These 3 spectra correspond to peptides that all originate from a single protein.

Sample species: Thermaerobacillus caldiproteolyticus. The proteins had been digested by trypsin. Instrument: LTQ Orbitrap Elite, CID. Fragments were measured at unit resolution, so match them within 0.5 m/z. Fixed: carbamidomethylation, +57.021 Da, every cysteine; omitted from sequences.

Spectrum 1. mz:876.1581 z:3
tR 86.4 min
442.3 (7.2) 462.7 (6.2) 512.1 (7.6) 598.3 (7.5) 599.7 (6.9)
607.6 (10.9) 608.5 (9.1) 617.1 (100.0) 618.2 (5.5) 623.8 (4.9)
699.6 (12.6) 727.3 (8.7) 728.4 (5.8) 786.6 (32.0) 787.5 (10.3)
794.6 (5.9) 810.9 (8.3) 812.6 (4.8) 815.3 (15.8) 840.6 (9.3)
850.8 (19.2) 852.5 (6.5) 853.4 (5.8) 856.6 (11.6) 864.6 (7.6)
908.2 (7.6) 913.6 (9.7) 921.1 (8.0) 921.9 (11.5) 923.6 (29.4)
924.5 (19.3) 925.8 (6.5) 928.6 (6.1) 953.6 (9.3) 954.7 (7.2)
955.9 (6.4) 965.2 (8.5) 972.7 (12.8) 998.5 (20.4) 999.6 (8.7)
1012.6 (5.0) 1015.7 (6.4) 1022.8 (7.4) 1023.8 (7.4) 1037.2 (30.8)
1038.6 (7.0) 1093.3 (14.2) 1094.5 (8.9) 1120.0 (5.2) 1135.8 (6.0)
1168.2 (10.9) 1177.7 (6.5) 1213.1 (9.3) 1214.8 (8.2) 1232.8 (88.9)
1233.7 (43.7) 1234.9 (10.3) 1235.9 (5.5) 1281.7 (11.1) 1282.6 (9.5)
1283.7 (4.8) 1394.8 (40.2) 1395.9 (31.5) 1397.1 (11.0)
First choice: AQEIIKEDAPWIPLVHSTPLLAGK
Conf.: 99%
Matched peaks: b4+ = 442.3; y12++ = 617.1; y7+ = 699.6; y8+ = 786.6; y8+ 13C = 787.5; b7+ = 812.6; y15++ = 815.3; y16++ = 850.8; b15++ = 852.5; y17++ = 908.2; b16++ = 921.1; y9+ = 923.6; y9+ 13C = 924.5; y18++ = 972.7; b9+ = 998.5; b9+ 13C = 999.6; y10+ = 1022.8; y20++ = 1093.3; y11+ = 1135.8; y12+ = 1232.8; y12+ 13C = 1233.7; b11+ = 1281.7; b11+ 13C = 1282.6; b12+ = 1394.8; b12+ 13C = 1395.9

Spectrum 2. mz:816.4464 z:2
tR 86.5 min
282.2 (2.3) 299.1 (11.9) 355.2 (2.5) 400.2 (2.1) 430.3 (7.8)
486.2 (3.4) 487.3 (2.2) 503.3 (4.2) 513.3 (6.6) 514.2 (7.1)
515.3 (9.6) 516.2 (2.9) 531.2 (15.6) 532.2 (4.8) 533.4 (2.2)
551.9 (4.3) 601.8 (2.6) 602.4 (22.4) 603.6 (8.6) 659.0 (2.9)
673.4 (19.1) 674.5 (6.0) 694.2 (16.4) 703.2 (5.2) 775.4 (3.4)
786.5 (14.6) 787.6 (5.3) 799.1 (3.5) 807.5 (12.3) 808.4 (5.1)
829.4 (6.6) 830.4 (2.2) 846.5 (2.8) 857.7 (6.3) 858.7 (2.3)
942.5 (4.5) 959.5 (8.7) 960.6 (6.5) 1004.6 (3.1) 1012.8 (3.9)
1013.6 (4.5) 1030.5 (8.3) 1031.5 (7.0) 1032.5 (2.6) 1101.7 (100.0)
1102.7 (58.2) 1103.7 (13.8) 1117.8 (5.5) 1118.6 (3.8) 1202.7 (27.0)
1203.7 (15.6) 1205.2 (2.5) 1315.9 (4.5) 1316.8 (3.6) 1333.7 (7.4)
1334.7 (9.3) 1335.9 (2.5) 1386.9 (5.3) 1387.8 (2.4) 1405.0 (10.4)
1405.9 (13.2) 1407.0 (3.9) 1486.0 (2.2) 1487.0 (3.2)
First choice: NIAMTPFAIASPTAVK
Conf.: 99%
Matched peaks: b3-NH3+ = 282.2; b3+ = 299.1; y4-H2O+ = 400.2; b4+ = 430.3; a5+ = 503.3; b5-H2O+ = 513.3; b5-NH3+ = 514.2; y5+ = 515.3; y5+ 13C = 516.2; b5+ = 531.2; b5+ 13C = 532.2; y12++ = 601.8; y6+ = 602.4; y6+ 13C = 603.6; y7+ = 673.4; y7+ 13C = 674.5; b7+ = 775.4; y8+ = 786.5; y8+ 13C = 787.6; parent-H2O++ = 807.5; b8-NH3+ = 829.4; b8-NH3+ 13C = 830.4; b8+ = 846.5; b9-NH3+ = 942.5; b9+ = 959.5; b9+ 13C = 960.6; y10+ = 1004.6; b10-NH3+ = 1013.6; b10+ = 1030.5; y11+ = 1101.7; y11+ 13C = 1102.7; y12+ = 1202.7; y12+ 13C = 1203.7; y13+ = 1333.7

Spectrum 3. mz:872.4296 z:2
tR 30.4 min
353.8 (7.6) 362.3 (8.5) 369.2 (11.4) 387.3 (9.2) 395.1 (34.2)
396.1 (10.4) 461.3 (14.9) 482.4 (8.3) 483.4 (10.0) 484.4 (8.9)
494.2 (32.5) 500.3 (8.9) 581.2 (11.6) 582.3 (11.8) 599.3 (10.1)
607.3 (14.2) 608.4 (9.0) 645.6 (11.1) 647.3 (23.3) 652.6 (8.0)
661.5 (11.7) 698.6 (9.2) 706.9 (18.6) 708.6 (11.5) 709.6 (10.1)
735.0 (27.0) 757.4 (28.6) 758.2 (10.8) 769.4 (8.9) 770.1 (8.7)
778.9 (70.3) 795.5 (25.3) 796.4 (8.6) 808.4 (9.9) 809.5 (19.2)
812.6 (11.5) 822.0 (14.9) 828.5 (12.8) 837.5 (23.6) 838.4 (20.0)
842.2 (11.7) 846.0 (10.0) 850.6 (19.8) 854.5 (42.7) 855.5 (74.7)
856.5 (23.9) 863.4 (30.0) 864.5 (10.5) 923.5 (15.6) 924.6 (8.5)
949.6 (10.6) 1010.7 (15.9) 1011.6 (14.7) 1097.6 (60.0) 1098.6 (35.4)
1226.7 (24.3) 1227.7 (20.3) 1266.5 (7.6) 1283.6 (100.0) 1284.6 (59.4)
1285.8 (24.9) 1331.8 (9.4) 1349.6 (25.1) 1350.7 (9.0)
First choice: TSSGKGESSQSTLVYGR
Conf.: 99%
Matched peaks: y3+ = 395.1; y3+ 13C = 396.1; b5+ = 461.3; y4+ = 494.2; b6-H2O+ = 500.3; y5+ = 607.3; b7+ = 647.3; y6+ = 708.6; y14++ = 735.0; y15++ = 778.9; y7+ = 795.5; y7+ 13C = 796.4; y16++ = 822.0; parent-H2O++ = 863.4; y8+ = 923.5; y8+ 13C = 924.6; b10+ = 949.6; y9+ = 1010.7; y10+ = 1097.6; y10+ 13C = 1098.6; y11+ = 1226.7; y11+ 13C = 1227.7; y12-NH3+ = 1266.5; y12+ = 1283.6; y12+ 13C = 1284.6; b14+ = 1349.6; b14+ 13C = 1350.7

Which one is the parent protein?
Peptide/nickel transport system substrate-binding protein (HNR31_003347, A0A7V9Z9G4).

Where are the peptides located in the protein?
TSSGKGESSQSTLVYGR (29-45), NIAMTPFAIASPTAVK (179-194), AQEIIKEDAPWIPLVHSTPLLAGK (487-510).

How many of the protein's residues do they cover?
The peptides include 57 of the 532 residues of the protein (11%).